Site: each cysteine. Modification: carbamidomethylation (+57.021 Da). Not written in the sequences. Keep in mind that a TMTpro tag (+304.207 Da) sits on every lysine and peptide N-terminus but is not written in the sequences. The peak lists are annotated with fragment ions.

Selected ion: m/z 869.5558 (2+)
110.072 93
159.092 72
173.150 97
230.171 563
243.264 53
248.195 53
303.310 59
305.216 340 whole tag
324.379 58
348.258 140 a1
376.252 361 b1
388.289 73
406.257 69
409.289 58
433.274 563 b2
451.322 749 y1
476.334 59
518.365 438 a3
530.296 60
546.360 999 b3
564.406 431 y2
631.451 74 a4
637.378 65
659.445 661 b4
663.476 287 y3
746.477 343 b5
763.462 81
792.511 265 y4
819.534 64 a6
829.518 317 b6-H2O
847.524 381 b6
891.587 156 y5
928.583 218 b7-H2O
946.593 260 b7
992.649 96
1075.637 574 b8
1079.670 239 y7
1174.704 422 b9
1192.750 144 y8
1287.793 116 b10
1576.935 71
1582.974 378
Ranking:
#1 AGIISTVEVLK, probability 99%
Mods: only the fixed ones
Chemical formula: C67[13C]14H142N14[15N]4O22
Share of listed intensity explained: 81%
Taxon: Mus musculus

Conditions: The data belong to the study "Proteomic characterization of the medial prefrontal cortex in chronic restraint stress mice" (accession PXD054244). Source organism: Mus musculus. Sample details: material: medial prefrontal cortex. Proteolysis was carried out with trypsin. Acquisition was done on Orbitrap Fusion Lumos.